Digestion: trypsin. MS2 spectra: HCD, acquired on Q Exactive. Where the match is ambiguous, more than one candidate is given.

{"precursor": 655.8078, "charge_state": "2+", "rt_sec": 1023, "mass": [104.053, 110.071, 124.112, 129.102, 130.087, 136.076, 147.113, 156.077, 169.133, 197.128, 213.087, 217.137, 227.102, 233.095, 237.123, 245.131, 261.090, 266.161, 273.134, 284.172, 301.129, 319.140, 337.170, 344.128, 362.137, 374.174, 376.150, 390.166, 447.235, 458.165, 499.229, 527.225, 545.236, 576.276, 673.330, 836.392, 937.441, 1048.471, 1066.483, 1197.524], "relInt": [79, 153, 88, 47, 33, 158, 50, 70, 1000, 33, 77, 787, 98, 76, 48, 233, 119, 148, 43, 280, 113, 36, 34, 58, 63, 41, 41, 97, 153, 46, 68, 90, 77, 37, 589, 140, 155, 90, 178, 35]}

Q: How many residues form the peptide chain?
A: Peptide length = 10 residues.

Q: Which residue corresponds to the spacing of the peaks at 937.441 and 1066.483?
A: Taking the difference yields 129.042, in agreement with glutamate (E), residue mass 129.043.

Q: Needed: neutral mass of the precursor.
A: Computed: 1309.601 Da. Method: (m/z − 1.00728) × 2.

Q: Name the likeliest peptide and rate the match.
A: LMETYPEYHK (near certain)

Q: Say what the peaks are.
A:
104.053 imm. M
110.071 imm. H
129.102 y1-H2O
130.087 y1-NH3
136.076 imm. Y
147.113 y1
217.137 a2
227.102 internal PE
233.095 internal ME-CO
245.131 b2
261.090 internal ME
266.161 y2-H2O
273.134 internal YH-CO
284.172 y2
301.129 internal YH
337.170 y5++
344.128 internal MET-H2O
362.137 internal MET
374.174 b3
390.166 internal YPE
447.235 y3
527.225 internal PEYH
576.276 y4
673.330 y5
836.392 y6
937.441 y7
1048.471 y8-H2O
1066.483 y8
1197.524 y9

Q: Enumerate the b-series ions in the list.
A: b2 and b3.

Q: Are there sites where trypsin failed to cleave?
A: The peptide contains none.